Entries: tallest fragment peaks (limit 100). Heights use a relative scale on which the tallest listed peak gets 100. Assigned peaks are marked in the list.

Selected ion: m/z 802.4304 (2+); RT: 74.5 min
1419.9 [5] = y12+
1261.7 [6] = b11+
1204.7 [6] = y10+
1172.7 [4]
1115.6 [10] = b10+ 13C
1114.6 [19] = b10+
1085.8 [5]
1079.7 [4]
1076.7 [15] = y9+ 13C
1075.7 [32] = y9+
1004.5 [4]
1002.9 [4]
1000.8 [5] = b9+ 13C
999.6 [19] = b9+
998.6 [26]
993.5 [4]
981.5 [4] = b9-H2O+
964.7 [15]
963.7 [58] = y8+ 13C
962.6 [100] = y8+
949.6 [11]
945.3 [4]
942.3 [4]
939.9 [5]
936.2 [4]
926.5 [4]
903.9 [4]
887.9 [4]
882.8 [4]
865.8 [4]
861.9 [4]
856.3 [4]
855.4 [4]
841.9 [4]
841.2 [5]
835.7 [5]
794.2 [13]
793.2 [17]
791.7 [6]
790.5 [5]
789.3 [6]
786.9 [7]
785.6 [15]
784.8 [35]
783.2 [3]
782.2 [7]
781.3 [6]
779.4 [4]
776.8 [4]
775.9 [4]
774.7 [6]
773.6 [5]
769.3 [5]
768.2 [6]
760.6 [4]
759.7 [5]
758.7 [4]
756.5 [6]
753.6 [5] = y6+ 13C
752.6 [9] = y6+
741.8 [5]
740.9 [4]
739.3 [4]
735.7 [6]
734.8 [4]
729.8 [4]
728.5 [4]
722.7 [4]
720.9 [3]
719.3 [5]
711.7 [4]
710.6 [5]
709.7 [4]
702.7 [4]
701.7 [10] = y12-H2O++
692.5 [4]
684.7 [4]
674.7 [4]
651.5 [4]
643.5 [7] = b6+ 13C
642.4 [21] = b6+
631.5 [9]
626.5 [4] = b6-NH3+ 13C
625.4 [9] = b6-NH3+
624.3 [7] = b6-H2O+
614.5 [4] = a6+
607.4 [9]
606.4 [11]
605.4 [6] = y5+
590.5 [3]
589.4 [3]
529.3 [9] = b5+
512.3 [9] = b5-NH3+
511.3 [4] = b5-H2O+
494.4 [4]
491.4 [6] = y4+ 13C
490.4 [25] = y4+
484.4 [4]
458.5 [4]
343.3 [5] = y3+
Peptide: PSTNELPLFDFPVK
P(correct): 90%
Modified residues: none; Theoretical neutral mass: 1602.8294 Da; Explained intensity: 49%; Backbone bonds with an ion: 8 of 13; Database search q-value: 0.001; Protein match: DENN domain-containing protein 5A (Dennd5a, Q6PAL8); Species: Mus musculus; Stretches of unproven order: P1-S2, T3-N4, P7-L8, P12-K14

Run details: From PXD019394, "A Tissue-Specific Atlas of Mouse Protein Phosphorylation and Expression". The sample derives from Mus musculus. Experimental condition: run type: fraction series; material: brain; extract: whole proteome, in-gel tryptic digest; fraction: 4. Digested with trypsin. How were the spectra acquired? On LTQ Orbitrap, using CID. Fragment masses are of low resolution, good to about 0.5 m/z.